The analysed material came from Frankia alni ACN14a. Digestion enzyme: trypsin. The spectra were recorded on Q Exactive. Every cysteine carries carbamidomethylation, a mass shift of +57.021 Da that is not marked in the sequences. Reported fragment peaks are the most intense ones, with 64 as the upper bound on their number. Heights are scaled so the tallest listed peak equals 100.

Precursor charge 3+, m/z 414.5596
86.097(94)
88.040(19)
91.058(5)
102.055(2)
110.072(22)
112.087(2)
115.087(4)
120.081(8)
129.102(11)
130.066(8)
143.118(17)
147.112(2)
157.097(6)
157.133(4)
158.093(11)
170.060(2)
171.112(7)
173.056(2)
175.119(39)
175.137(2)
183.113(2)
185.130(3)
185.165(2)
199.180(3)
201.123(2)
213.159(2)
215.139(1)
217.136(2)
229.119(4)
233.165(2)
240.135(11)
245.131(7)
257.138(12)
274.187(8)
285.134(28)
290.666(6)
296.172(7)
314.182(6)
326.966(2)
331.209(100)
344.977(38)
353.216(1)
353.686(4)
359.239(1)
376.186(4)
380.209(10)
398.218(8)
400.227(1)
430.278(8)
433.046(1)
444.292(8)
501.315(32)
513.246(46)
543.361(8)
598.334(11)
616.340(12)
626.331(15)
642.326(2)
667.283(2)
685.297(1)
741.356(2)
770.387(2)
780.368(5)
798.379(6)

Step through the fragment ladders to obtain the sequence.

The precursor sits at m/z 414.5596 with charge 3+, so the neutral mass is 1240.657 Da.

Starting from water plus a proton (19.018), the y series reads from the C-terminus:
y1 175.119: +156.101 = R
y2 274.187: +99.068 = V
y3 331.209: +57.022 = G
y4 444.292: +113.083 = L/I
y5 501.315: +57.023 = G
y6 616.340: +115.025 = D
What remains between the final y ion and the whole peptide (MH+)? 625.32 = an unassigned stretch

We read the b series from the N-terminus, starting from a proton (1.007):
b2 285.134: +284.127 = possibly F + H (order not shown)
b3 398.218: +113.084 = L/I
b4 513.246: +115.028 = D
b5 626.331: +113.085 = L/I
b6 741.356: +115.025 = D
b7 798.379: +57.023 = G

So far the sequence reads <gap 284.127>LDLDGLGVR, with masses in place of the unread parts. L = Leu or Ile.

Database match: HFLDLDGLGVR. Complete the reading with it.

284.127 = HF (calculated 284.127)
The whole peptide comes to 1240.656 Da, against 1240.657 measured.

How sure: confident
Ion assignments:
y1	175.119
y2	274.187
y3	331.209
y4	444.292
y5	501.315
y6	616.340
b2	285.134
b3	398.218
b4	513.246
b5	626.331
b6	741.356
b7	798.379
y1-NH3	158.093
y3-NH3	314.182
y6-H2O	598.334
b3-H2O	380.209
b7-H2O	780.368
a2	257.138
a7	770.387
int GV-CO	129.102
int GL-CO	143.118
int GV	157.097
int GL	171.112
int DG	173.056
int LD-CO	201.123
int LD	229.119
int FLD	376.186
imm L/I	86.097
imm D	88.040
imm H	110.072
imm R-NH3	112.087
imm F	120.081